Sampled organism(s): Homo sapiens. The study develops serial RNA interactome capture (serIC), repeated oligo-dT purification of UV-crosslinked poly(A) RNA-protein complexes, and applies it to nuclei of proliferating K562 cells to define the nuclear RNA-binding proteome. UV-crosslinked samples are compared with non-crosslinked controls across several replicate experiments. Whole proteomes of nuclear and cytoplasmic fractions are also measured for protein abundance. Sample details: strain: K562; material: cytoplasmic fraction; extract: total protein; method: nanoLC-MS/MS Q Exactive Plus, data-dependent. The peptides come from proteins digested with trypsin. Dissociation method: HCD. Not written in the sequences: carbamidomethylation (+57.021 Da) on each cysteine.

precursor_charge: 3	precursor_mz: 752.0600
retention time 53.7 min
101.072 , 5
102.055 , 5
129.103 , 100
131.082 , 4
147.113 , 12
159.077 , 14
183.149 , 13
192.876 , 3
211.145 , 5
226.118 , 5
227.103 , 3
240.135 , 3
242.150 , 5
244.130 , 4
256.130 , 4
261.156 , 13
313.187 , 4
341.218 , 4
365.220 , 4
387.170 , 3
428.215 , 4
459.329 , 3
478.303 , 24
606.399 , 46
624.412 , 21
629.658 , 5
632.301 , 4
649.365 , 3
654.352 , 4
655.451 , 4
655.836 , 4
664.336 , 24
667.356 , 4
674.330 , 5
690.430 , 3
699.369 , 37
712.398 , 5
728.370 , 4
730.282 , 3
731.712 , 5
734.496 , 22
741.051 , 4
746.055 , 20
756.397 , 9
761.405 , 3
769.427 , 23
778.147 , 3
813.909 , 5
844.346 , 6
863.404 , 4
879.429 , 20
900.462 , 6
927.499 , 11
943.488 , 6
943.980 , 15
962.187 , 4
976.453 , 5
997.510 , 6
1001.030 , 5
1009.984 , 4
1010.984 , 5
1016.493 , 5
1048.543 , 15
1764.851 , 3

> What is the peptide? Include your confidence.
ASPIKMDLAPSKDMGPPKENK
Confidence in the match: secure

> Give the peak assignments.
Imm-E at 102.055, y1-H2O at 129.103, y2²⁺ at 131.082, y1 at 147.113, b2 at 159.077, y2-NH3 at 244.130, b3 at 256.130, y2 at 261.156, PSK internal at 313.187, PSKD internal at 428.215, y12-NH3²⁺ at 655.836, y12²⁺ at 664.336, y19³⁺ at 699.369, y6 at 712.398, parent-H2O³⁺ at 746.055, y14²⁺ at 756.397, y7 at 769.427, y15²⁺ at 813.909, y16²⁺ at 879.429, y8 at 900.462, b9 at 927.499, y17²⁺ at 943.488, b19²⁺ at 997.510, y19²⁺ at 1048.543